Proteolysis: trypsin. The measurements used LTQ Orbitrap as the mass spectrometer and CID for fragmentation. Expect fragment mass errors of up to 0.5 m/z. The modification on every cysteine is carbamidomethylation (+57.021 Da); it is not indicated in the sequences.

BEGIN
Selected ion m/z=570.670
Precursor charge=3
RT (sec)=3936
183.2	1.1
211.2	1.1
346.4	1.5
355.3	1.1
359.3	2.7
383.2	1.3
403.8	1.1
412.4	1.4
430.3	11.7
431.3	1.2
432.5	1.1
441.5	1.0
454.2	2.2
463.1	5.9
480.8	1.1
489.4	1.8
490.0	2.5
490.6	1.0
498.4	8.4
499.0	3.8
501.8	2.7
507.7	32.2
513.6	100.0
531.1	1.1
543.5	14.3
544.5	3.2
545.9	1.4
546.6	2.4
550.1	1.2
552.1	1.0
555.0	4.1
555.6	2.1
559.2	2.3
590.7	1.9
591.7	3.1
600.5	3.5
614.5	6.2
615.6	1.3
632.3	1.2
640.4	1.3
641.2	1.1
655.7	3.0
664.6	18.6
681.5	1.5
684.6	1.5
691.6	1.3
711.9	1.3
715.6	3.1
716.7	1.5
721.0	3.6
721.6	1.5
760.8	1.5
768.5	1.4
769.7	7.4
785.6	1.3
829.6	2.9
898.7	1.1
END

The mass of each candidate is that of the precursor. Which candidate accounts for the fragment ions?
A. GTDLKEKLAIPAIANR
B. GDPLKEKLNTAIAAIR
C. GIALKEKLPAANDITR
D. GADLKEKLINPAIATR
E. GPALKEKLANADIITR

Answer: B, GDPLKEKLNTAIAAIR. Ion types: b and y; matched: 3 for A, 17 for B, 6 for C, 4 for D and 1 for E.

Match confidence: 0.99
Labelled peaks: y14+++ 513.6; y14-H2O+++ 507.7; y12++ 664.6; y5 543.5; y4 430.3; b9++ 498.4; y14++ 769.7; y6 614.5; y13++ 721.0; y11++ 600.5; y5 isotope 544.5; y7 715.6; y8 829.6; y3 359.3; y7 isotope 716.7; y6 isotope 615.6; y4 isotope 431.3